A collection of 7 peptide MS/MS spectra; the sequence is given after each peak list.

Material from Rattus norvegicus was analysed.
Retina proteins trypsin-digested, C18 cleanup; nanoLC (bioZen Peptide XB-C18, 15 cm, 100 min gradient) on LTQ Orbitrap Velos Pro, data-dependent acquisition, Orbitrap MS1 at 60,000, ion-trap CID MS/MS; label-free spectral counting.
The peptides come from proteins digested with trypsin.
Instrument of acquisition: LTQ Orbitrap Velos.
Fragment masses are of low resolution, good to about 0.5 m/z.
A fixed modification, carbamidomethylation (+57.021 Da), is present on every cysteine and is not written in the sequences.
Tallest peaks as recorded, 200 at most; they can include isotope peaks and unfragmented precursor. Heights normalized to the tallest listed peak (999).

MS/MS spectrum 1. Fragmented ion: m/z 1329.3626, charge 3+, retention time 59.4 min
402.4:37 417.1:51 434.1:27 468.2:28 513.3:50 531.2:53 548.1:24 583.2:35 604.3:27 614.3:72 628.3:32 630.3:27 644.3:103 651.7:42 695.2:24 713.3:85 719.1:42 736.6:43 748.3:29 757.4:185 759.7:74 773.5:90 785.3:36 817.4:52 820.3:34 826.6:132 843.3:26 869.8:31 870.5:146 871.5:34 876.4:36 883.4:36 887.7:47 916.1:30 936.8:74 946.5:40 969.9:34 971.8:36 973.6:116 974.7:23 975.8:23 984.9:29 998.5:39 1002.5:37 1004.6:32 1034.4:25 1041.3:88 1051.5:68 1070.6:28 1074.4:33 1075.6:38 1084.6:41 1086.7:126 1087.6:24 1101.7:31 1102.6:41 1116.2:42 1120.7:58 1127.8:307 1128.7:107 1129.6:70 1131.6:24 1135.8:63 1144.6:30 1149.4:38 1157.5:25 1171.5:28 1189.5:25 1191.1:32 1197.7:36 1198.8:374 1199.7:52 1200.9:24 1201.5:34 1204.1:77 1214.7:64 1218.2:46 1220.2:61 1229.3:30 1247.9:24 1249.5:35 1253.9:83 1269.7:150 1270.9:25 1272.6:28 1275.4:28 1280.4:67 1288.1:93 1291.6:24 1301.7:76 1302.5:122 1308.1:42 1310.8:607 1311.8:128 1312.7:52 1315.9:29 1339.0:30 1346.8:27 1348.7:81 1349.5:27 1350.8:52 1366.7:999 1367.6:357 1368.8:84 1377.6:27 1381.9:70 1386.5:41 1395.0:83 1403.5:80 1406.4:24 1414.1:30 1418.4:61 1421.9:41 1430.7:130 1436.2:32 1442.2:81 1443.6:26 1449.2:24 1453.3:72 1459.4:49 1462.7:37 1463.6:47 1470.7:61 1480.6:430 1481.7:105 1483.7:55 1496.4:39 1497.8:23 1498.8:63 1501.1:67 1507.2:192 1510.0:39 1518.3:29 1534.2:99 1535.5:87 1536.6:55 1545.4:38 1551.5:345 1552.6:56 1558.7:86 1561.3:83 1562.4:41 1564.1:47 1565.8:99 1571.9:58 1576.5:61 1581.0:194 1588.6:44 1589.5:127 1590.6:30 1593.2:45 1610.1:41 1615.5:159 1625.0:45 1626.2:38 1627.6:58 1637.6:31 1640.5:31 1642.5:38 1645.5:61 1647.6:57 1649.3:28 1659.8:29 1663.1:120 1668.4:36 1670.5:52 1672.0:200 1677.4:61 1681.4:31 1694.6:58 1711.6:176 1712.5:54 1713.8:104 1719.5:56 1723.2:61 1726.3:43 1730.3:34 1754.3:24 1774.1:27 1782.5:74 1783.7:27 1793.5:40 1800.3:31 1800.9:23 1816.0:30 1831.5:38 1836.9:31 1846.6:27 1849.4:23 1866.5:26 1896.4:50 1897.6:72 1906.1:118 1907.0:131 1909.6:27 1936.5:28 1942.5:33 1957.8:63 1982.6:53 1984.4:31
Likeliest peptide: SLLGKDVLFLKDCVGSEVENACANPAAGTVILLENLR
Confidence in the match: confident
Chemical formula: C173H289N47O56S2; Matched intensity: 45%; Cleavages seen: 17 of 36; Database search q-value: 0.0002
Interpreted peaks: 402.4: y3; 614.3: b6; 644.3: y5; 713.3: b7; 757.4: y6; 826.6: b8; 870.5: y7; 871.5: y7 13C; 973.6: b9; 974.7: b9 13C; 1070.6: y9; 1086.7: b10; 1087.6: b10 13C; 1127.8: y10 or y21++; 1198.8: y11; 1214.7: b11; 1253.9: b23++; 1269.7: y12; 1310.8: b24++; 1348.7: y13-H2O; 1349.5: y13-H2O 13C; 1366.7: y13; 1367.6: y13 13C; 1395.0: b26++; 1430.7: b27++; 1442.2: y27-NH3++ or y27-H2O++; 1480.6: y14; 1481.7: y14 13C; 1507.2: y28++; 1551.5: y15; 1552.6: y15 13C; 1558.7: b30++; 1581.0: y29++; 1615.5: b31++; 1663.1: b32-H2O++; 1672.0: b32++

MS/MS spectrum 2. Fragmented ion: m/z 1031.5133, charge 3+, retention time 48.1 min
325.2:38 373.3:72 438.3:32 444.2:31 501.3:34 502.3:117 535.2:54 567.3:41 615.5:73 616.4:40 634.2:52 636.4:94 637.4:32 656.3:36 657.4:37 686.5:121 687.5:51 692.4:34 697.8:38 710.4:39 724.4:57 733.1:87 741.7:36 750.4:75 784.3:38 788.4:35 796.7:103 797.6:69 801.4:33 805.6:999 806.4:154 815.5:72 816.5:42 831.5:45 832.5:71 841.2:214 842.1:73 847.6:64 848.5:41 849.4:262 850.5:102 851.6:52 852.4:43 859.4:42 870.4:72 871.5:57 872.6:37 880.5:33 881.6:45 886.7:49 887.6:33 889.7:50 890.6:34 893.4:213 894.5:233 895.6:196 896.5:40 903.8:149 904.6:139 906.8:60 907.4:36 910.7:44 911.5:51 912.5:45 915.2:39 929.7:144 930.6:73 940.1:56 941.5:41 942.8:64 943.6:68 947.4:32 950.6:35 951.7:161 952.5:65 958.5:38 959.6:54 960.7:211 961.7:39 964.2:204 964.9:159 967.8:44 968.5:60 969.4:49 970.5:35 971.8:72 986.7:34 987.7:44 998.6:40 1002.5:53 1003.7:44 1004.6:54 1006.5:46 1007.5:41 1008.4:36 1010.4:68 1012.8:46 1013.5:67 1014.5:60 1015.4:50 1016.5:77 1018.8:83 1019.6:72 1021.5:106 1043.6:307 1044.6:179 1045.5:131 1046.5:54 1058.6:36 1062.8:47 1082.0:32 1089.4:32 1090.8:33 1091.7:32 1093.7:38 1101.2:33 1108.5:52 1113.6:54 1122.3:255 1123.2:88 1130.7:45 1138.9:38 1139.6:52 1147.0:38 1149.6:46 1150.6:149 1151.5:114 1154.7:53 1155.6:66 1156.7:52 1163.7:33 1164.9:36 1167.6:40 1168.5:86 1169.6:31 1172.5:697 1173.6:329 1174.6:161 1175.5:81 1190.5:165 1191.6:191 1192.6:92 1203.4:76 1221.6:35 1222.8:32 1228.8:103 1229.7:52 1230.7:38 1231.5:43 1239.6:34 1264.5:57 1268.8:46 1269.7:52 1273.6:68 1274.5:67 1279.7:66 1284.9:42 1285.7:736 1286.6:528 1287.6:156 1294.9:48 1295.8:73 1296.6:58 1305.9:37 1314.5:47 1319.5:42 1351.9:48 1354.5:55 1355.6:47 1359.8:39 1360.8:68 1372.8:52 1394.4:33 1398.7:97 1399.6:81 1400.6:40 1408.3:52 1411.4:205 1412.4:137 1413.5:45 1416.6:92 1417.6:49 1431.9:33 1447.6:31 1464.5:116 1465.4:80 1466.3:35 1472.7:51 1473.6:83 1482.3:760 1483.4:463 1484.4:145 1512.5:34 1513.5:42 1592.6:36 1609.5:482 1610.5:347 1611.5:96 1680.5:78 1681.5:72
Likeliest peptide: YGKDATNVGDEGGFAPNILENNEALELLK with an M+1 precursor
Confidence in the match: fairly confident
Chemical formula: C135H211N35O48; Matched intensity: 47%; Cleavages seen: 18 of 28
Interpreted peaks: 373.3: y3; 502.3: y4; 535.2: b5; 636.4: b6; 637.4: b6 13C; 686.5: y6; 687.5: y6 13C; 750.4: b7; 805.6: y14++; 841.2: y15++; 849.4: b8; 850.5: b8 13C; 903.8: b18++; 929.7: y8; 930.6: y8 13C; 960.7: b19++; 1021.5: b10; 1043.6: y9; 1044.6: y9 13C; 1122.3: y21++ or a11; 1172.5: y10; 1173.6: y10 13C; 1228.8: y23++; 1264.5: b13; 1285.7: y11; 1286.6: y11 13C; 1398.7: y12; 1399.6: y12 13C; 1411.4: b14; 1412.4: b14 13C; 1416.6: b27++; 1473.6: b28++; 1482.3: b15; 1483.4: b15 13C; 1609.5: y14; 1610.5: y14 13C

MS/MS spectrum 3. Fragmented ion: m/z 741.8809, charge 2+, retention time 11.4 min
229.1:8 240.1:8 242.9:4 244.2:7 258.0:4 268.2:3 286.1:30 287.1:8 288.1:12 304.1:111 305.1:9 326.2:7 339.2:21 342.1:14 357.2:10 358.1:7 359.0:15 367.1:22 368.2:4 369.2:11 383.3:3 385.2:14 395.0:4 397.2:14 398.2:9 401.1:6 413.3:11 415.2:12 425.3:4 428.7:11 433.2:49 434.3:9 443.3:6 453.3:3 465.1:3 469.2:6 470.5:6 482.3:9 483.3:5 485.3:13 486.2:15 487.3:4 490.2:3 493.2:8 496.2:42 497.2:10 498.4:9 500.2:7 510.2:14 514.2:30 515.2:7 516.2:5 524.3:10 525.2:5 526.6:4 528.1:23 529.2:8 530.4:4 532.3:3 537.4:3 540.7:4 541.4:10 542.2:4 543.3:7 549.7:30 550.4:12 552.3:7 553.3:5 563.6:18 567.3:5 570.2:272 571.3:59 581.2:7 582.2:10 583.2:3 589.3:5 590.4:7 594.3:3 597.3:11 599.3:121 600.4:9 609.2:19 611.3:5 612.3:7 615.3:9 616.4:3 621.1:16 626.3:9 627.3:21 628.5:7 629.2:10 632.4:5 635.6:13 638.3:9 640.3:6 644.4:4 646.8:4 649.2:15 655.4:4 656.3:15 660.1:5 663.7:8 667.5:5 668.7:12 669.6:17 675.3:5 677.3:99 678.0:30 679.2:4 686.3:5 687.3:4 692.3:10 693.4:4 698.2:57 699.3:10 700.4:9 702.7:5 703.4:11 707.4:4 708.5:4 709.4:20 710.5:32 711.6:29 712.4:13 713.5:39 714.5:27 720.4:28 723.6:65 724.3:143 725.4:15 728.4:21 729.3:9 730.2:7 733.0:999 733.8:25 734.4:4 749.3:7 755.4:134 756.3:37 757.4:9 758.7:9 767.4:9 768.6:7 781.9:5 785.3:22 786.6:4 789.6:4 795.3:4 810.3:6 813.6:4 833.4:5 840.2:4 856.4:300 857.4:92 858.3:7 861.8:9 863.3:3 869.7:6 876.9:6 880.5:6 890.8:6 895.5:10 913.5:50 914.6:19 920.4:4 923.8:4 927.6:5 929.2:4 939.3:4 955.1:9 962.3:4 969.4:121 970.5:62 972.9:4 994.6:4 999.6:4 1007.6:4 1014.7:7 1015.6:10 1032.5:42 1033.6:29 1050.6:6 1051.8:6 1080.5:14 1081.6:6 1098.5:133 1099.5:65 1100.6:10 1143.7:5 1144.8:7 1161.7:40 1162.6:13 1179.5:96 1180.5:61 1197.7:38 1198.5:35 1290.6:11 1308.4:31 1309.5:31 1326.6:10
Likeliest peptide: EGVVEITGKHEER
Confidence in the match: confident
Chemical formula: C62H103N19O23; Matched intensity: 66%; Cleavages seen: 11 of 12; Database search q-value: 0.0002
Interpreted peaks: 304.1: y2; 367.1: b4-H2O; 368.2: b4-H2O 13C; 433.2: y3; 434.3: y3 13C; 496.2: b5-H2O; 497.2: b5-H2O 13C; 514.2: b5; 515.2: b5 13C; 549.7: y9++; 570.2: y4; 571.3: y4 13C; 599.3: y10++; 627.3: b6; 677.3: y12++; 698.2: y5; 699.3: y5 13C; 728.4: b7; 729.3: b7 13C; 733.0: precursor-H2O++; 755.4: y6; 756.3: y6 13C; 785.3: b8; 856.4: y7; 857.4: y7 13C; 913.5: b9; 914.6: b9 13C; 969.4: y8; 970.5: y8 13C; 1032.5: b10-H2O; 1033.6: b10-H2O 13C; 1098.5: y9; 1099.5: y9 13C; 1179.5: b11; 1197.7: y10; 1198.5: y10 13C; 1308.4: b12; 1309.5: b12 13C

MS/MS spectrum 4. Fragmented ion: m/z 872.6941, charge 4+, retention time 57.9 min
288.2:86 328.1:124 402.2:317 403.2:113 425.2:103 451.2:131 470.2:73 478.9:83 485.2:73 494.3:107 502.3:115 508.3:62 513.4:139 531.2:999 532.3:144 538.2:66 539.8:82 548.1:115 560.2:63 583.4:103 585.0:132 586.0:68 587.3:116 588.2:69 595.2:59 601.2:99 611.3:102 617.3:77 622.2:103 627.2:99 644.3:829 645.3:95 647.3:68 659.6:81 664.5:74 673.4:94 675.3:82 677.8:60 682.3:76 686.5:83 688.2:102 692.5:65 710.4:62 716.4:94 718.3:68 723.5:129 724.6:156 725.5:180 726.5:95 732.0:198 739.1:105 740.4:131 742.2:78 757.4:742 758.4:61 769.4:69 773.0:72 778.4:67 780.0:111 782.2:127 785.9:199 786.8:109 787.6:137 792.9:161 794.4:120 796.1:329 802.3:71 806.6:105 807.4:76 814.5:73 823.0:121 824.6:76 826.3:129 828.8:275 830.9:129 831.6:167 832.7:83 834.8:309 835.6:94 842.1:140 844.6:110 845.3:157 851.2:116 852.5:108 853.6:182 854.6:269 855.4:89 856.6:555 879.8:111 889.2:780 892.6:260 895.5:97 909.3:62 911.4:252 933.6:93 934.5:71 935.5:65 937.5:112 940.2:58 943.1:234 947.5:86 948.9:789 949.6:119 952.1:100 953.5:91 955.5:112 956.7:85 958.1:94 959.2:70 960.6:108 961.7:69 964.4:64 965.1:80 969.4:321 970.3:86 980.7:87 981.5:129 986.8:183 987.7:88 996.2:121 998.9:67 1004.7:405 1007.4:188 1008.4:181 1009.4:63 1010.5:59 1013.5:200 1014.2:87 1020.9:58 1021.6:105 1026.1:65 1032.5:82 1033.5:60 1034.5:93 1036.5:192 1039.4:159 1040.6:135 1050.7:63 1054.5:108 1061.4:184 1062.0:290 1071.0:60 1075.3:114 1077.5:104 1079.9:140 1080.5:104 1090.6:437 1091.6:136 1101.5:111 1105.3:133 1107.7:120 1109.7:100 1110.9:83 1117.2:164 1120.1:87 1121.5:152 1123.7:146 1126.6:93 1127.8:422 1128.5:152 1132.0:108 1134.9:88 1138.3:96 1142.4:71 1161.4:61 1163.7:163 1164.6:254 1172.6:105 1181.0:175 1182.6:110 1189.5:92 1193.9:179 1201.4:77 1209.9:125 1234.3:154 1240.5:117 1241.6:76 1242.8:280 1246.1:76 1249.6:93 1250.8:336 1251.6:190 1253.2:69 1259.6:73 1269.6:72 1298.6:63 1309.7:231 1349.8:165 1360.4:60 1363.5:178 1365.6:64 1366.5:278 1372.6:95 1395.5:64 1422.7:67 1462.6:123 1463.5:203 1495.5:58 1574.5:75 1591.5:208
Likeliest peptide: DVLFLKDCVGSEVENACANPAAGTVILLENLR
Confidence in the match: confident
Chemical formula: C150H247N41O50S2; Matched intensity: 31%; Cleavages seen: 18 of 31; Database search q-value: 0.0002
Interpreted peaks: 288.2: y2; 328.1: b3; 402.2: y3; 403.2: y3 13C; 531.2: y4; 532.3: y4 13C; 644.3: y5; 645.3: y5 13C; 716.4: b6; 757.4: y6; 758.4: y6 13C; 856.6: y16++; 889.2: b16++; 948.9: y18++; 969.4: y8; 970.3: y8 13C; 1004.7: b18++; 1013.5: y19++; 1061.4: b19++; 1090.6: b9; 1091.6: b9 13C; 1127.8: y10 or y21++; 1181.0: b22++; 1269.6: y12; 1309.7: b25++; 1363.5: b12; 1422.7: b27++; 1462.6: b13

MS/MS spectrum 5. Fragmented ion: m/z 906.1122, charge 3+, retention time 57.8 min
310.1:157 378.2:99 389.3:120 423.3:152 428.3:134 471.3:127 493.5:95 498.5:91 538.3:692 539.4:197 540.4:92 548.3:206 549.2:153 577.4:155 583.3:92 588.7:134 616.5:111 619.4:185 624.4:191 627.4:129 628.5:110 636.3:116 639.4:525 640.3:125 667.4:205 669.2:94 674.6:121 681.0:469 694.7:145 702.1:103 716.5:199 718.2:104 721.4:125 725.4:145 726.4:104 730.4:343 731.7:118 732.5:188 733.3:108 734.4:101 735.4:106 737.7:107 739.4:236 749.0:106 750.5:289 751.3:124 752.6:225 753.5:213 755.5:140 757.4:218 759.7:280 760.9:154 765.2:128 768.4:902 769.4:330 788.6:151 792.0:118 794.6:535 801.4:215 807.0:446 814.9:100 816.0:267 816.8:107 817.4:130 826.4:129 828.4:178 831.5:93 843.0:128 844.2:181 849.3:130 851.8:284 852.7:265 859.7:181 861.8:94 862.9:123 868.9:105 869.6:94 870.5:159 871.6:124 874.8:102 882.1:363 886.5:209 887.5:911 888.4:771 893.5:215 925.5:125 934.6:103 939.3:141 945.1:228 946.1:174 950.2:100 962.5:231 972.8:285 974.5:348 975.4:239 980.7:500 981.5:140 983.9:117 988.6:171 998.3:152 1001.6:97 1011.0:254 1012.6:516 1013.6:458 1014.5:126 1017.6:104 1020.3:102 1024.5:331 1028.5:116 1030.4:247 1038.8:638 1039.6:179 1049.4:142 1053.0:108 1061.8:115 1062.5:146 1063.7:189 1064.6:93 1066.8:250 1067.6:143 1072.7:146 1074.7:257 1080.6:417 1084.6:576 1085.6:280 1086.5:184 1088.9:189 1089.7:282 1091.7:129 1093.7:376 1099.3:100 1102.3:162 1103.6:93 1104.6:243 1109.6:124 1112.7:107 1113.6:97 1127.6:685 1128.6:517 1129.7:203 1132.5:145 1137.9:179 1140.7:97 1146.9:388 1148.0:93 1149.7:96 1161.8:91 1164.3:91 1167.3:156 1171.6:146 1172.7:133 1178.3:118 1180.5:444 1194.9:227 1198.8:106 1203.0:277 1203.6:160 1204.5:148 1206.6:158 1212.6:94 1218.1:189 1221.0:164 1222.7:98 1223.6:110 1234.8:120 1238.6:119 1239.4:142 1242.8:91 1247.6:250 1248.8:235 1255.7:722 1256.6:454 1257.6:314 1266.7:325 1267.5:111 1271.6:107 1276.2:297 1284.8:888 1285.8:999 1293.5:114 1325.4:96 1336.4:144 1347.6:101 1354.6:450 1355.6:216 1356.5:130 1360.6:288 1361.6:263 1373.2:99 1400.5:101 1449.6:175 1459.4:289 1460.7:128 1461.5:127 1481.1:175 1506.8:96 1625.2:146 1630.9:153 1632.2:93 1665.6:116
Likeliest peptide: APTLEAMRDVYIVQDLM[Oxidation]DTDLYK
Confidence in the match: confident
Chemical formula: C119H190N28O40S2; Matched intensity: 14%; Cleavages seen: 12 of 22; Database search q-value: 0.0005
Interpreted peaks: 310.1: y2; 423.3: y3; 538.3: y4; 539.4: y4 13C; 583.3: b6; 624.4: b11++; 639.4: y5; 640.3: y5 13C; 681.0: b12++; 730.4: b13++; 735.4: y12++; 794.6: b14++; 870.5: b8; 1084.6: b10; 1085.6: b10 13C; 1247.6: b11; 1248.8: b11 13C; 1285.8: b22++

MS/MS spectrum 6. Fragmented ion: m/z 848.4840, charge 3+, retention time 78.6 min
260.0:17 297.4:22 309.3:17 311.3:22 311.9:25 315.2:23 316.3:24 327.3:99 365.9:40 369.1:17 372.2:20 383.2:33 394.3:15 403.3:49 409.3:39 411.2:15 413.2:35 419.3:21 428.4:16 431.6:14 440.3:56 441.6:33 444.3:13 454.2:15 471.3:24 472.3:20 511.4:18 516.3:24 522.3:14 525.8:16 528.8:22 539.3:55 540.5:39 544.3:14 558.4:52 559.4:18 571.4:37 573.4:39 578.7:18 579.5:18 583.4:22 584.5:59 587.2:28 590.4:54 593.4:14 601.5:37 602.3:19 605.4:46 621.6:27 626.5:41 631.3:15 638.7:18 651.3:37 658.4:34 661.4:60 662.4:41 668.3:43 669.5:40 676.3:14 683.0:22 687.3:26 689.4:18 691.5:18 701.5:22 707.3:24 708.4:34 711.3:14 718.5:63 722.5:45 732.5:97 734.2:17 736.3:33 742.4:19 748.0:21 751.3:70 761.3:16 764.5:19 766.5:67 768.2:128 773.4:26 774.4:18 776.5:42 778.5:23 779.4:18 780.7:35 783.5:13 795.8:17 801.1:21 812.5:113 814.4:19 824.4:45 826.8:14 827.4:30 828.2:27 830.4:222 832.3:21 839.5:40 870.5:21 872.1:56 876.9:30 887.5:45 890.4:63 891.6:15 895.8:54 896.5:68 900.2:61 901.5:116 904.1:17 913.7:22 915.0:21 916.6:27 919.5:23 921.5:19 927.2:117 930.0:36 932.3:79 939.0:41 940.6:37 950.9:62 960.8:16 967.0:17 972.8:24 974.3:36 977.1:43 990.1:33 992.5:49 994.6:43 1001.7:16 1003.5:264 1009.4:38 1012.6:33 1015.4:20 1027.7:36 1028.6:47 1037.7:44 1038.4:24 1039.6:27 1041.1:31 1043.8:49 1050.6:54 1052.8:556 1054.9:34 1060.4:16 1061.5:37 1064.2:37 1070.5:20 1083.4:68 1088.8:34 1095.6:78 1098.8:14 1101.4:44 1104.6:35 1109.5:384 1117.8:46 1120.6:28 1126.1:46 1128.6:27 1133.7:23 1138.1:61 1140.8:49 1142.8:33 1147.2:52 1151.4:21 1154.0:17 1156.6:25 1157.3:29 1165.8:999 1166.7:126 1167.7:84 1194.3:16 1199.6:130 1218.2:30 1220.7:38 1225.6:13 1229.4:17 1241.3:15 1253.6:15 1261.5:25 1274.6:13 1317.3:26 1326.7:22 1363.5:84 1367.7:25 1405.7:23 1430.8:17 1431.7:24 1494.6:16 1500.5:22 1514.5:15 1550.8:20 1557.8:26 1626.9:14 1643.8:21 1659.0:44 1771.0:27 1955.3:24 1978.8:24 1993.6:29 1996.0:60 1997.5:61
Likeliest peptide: NVLIVEDIIDTGKTMQTLLSLVK
Confidence in the match: fairly confident
Chemical formula: C113H199N27O36S; Matched intensity: 32%; Cleavages seen: 11 of 22; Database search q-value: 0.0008
Interpreted peaks: 327.3: b3; 440.3: b4; 539.3: b5; 668.3: b6; 768.2: y14++; 773.4: y7; 896.5: b8; 901.5: y8; 1003.5: y18++; 1052.8: y19++; 1109.5: y20++; 1133.7: y10; 1165.8: y21++; 1199.6: b22++; 1771.0: b16

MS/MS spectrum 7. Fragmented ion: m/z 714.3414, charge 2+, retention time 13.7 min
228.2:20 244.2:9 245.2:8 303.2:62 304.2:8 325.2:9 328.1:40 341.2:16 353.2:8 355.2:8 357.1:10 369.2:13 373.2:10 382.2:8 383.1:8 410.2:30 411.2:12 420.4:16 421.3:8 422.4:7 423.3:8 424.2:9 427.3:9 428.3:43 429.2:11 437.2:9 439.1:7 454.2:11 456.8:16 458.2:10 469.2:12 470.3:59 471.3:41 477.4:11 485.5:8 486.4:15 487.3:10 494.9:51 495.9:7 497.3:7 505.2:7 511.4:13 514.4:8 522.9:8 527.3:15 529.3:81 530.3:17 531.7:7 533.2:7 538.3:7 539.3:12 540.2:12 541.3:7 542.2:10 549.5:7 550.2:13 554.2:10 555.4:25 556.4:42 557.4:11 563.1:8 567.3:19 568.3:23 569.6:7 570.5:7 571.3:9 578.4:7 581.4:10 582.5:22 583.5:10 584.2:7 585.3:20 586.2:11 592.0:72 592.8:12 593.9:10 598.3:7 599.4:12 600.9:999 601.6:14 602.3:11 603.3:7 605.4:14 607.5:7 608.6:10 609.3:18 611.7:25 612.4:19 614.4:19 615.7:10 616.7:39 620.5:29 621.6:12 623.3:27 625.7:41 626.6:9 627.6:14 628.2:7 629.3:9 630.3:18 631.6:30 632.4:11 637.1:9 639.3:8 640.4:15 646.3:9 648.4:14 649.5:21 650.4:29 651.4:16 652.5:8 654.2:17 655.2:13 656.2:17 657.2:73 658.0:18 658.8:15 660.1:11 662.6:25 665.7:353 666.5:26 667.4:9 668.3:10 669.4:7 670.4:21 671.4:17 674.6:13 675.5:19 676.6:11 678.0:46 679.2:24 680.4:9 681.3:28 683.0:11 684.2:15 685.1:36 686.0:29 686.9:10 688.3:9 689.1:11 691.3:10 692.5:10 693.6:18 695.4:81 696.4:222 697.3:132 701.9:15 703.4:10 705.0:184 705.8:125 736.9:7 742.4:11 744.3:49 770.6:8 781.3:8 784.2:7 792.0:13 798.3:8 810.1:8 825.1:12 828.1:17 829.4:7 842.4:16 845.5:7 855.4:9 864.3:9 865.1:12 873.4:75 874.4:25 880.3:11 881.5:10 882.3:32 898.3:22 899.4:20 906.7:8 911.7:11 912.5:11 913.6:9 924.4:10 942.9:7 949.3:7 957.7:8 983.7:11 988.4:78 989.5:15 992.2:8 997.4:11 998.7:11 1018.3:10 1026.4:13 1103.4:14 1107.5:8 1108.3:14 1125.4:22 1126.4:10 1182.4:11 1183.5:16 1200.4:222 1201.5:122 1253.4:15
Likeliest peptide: NLPDDENTPEKR
Confidence in the match: confident
Chemical formula: C58H94N18O24; Matched intensity: 36%; Cleavages seen: 6 of 11; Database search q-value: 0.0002
Interpreted peaks: 303.2: y2; 529.3: y4; 530.3: y4 13C; 600.9: y10++; 705.0: precursor-H2O++; 744.3: y6; 873.4: y7; 874.4: y7 13C; 882.3: b8-NH3; 899.4: b8; 988.4: y8; 989.5: y8 13C; 1125.4: b10; 1126.4: b10 13C; 1200.4: y10; 1201.5: y10 13C